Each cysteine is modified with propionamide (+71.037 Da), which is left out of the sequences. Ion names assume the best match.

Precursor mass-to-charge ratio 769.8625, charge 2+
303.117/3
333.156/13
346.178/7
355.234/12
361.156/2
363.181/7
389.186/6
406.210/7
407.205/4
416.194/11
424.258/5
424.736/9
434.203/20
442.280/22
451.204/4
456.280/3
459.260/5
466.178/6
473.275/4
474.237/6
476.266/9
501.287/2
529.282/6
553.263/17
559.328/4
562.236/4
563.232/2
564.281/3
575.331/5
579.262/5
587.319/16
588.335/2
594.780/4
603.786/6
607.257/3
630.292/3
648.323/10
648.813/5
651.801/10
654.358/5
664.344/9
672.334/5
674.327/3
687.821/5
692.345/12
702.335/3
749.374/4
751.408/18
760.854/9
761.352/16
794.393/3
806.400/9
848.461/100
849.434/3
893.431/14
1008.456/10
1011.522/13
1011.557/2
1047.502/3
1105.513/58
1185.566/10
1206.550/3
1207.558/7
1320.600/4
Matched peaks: 363.181 -> y3 +GMR; 476.266 -> y4 +L; 575.331 -> y5 +V; 749.374 -> y6 +C; 806.400 -> y7 +G; 893.431 -> y8 +S; 1008.456 -> y9 +D; 1105.513 -> y10 +P; 553.263 -> y10 2+; 1206.550 -> y11 +T; 603.786 -> y11 2+; 1320.600 -> y12 +N; 333.156 -> b3 +FAN; 434.203 -> b4 +T; 594.780 -> y11-H2O 2+; 651.801 -> y12-H2O 2+; 687.821 -> y13-NH3 2+; 416.194 -> b4-H2O; 406.210 -> a4; 760.854 -> precursor-H2O 2+; 761.352 -> precursor-NH3 2+
Peptide: FANTPDSGCVLGMR, probability 0.99
Molecular formula: C64H103N19O21S2; Calculated mass: 1537.7017 Da; Mass error: +5.7 ppm; Bond coverage: 10 of 13; From protein: ATP-dependent 6-phosphofructokinase, muscle type (PFKM, P08237); Protein positions: 701-714; Precursor neutral mass: 1537.710 Da; Cleavage: one end was not made by the enzyme

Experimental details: The sample was obtained from Homo sapiens. Sample details: material: cerebral cortex; clinical group: chronic traumatic encephalopathy; extract: sarkosyl-insoluble fraction. The proteins had been digested by trypsin. The spectra were recorded on timsTOF Pro.